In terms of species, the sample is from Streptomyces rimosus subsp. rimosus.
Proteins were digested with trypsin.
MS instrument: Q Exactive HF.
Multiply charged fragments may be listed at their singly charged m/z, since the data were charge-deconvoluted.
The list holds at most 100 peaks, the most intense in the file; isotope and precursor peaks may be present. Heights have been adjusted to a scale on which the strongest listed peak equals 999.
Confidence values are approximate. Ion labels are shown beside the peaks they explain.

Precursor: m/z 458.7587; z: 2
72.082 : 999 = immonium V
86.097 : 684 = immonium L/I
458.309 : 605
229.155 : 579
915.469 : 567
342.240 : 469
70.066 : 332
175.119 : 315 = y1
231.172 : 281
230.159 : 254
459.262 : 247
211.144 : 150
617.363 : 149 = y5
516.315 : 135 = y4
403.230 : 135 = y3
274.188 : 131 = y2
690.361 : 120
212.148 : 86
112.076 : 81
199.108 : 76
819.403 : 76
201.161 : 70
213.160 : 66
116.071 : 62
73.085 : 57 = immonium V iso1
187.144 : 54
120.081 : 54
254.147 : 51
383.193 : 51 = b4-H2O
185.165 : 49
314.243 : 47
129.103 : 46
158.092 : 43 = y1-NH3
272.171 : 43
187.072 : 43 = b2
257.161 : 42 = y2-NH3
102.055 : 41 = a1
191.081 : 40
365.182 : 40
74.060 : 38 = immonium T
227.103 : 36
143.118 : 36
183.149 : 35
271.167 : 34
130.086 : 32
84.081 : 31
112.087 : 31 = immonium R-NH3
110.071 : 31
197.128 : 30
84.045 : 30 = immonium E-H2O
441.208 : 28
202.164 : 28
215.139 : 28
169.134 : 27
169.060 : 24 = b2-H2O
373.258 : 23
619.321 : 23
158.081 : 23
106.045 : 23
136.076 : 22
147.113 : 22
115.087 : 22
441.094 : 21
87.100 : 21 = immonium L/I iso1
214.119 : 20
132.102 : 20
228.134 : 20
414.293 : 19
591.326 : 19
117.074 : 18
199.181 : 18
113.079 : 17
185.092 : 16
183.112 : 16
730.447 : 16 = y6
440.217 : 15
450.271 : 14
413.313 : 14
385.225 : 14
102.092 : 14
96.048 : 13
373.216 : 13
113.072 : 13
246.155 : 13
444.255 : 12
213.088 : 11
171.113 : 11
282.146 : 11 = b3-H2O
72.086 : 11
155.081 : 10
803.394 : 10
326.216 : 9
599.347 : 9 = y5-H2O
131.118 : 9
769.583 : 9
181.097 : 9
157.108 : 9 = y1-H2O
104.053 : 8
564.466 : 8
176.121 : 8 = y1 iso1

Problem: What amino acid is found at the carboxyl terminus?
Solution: R, that is, arginine.

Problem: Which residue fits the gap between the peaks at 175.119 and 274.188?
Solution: With a residue mass of 99.068, valine (V) matches the gap of 99.069.

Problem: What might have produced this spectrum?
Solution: EGLTLEVR (99%)

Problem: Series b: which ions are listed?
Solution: b2.

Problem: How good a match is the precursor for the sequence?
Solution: The deviation from the calculated m/z of 458.7585 is +0.3 ppm.

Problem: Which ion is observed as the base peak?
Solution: At m/z 72.082 the ion is immonium V, which denotes the immonium ion of valine.

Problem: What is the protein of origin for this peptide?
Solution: Lipoprotein (SRIMR7_33985, A0ABY3ZBL7), residues 68 to 75.